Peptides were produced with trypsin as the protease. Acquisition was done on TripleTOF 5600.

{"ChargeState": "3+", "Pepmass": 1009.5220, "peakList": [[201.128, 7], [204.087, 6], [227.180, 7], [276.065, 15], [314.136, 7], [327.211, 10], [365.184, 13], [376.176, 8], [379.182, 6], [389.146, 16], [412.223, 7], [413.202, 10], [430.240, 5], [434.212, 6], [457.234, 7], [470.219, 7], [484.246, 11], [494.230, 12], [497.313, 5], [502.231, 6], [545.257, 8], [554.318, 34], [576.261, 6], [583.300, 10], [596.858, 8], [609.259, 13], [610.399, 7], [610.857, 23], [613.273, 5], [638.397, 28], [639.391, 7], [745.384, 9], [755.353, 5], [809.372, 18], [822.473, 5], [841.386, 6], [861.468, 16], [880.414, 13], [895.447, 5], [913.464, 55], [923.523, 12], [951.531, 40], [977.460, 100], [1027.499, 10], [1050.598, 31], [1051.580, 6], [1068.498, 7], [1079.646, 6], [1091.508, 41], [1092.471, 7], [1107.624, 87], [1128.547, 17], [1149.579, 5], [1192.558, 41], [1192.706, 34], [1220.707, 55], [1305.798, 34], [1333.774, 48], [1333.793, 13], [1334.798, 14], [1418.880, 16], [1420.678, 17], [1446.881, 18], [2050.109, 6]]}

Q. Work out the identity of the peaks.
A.
- C[+57.0215]D internal, 276.065
- PSE internal, 314.136
- b3, 327.211
- y3, 365.184
- PSEV internal, 413.202
- PASLD internal, 484.246
- y4, 494.230
- y5-CH4SO, 545.257
- b11(2+), 554.318
- y5, 609.259
- b12(2+), 610.857
- b6, 638.397
- y7, 809.372
- b16(2+), 861.468
- y8, 880.414
- y9-CH4SO, 913.464
- b9, 951.531
- y9, 977.460
- b10, 1050.598
- y10, 1091.508
- b11, 1107.624
- y11, 1192.558
- a12, 1192.706
- b12, 1220.707
- a13, 1305.798
- b13, 1333.793
- b13 iso1, 1334.798
- a14, 1418.880
- y13, 1420.678
- b14, 1446.881
- b19, 2050.109

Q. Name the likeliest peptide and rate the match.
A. LGRPTLPSEVGIIIC[+57.0215]DITNPASLDEM[+15.9949]AK (near certain, 99%)

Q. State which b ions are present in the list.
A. b3, b6, b9, b10, b11, b12, b13, b14, b16 and b19.

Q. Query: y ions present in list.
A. y3, y4, y5, y7, y8, y9, y10, y11 and y13.